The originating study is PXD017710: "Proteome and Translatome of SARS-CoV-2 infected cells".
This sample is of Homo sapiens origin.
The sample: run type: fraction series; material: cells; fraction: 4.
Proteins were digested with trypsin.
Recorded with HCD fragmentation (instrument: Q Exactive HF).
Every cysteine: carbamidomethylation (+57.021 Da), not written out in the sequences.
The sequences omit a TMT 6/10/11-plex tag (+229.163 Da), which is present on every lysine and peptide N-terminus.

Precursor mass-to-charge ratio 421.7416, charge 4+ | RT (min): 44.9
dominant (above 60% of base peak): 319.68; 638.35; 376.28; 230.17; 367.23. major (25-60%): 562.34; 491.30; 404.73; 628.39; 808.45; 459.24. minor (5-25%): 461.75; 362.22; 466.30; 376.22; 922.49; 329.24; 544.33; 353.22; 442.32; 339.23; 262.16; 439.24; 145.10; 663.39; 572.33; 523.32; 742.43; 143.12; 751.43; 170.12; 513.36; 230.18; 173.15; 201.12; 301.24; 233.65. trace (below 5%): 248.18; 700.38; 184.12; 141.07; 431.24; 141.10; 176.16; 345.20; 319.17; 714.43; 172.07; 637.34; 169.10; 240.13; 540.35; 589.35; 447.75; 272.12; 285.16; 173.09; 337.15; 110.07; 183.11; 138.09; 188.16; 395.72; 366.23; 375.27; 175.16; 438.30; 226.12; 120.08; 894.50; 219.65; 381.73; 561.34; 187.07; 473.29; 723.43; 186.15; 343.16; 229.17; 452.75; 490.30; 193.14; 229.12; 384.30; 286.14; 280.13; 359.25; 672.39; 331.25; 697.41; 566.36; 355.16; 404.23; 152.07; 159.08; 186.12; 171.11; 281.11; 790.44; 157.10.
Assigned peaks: 376.28: y1; 491.30: y2; 562.34: y3; 663.39: y4; 367.23: b1; 184.12: b1(2+); 466.30: b2; 233.65: b2(2+); 523.32: b3; 262.16: b3(2+); 638.35: b4; 319.68: b4(2+); 751.43: b5; 376.22: b5(2+); 808.45: b6; 404.73: b6(2+); 922.49: b7; 461.75: b7(2+); 359.25: y1-NH3; 473.29: y2-H2O; 544.33: y3-H2O; 790.44: b6-H2O; 395.72: b6-H2O(2+); 452.75: b7-H2O(2+); 339.23: a1; 438.30: a2; 723.43: a5; 894.50: a7; 143.12: int. LG-CO; 145.10: int. TA-CO; 157.10: int. VG; 159.08: int. AD-CO; 171.11: int. LG; 172.07: int. GN; 173.09: int. TA; 183.11: int. VT-H2O; 187.07: int. AD; 201.12: int. VT; 229.12: int. DL; 272.12: int. VGD; 285.16: int. LGN; 286.14: int. GDL; 343.16: int. GDLG; 110.07: H immonium; 230.17: cleaved tag
Sequence: HVGDLGNVTADK
Estimated confidence: high
Also possible: -
PTMs: only the fixed ones
Formula: C67[13C]8H124N18[15N]2O23
Theoretical neutral mass: 1682.9357 Da
Matched intensity: 72%
Bonds covered: 11 of 11
Source protein: Superoxide dismutase [Cu-Zn] (SOD1, P00441)
Protein positions: 81-92